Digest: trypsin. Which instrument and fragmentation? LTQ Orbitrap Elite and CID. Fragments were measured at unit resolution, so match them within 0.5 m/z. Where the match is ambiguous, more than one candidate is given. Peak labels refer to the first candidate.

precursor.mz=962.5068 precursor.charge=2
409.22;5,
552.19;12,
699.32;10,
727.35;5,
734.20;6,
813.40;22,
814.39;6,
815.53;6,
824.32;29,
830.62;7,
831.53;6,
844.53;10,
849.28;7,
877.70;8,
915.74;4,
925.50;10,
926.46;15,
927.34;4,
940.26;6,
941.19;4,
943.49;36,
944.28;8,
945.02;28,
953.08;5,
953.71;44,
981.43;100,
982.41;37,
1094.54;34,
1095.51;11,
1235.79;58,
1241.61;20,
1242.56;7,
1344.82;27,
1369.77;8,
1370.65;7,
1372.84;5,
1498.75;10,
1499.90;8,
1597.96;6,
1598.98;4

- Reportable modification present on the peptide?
  No reportable modification.

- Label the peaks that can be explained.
  - y5, 552.19
- y6, 699.32
- y9, 981.43
- y10, 1094.54
- y11, 1241.61
- y12, 1369.77
- y13, 1498.75
- y14, 1597.96
- b8, 943.49
- b12, 1372.84
- b4-NH3, 409.22
- b7-NH3, 813.40
- b8-H2O, 925.50
- b8-NH3, 926.46
- precursor-H2O(2+), 953.71
- b7-NH3 13C, 814.39
- b8-NH3 13C, 927.34
- y9 13C, 982.41
- y10 13C, 1095.51
- y11 13C, 1242.56
- y12 13C, 1370.65
- y13 13C, 1499.90
- y14 13C, 1598.98

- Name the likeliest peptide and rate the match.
  QVVVEQFLPNAFGGYQK (0.99)

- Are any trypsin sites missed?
  Count: 0.

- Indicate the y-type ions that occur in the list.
  y5, y6, y9, y10, y11, y12, y13 and y14.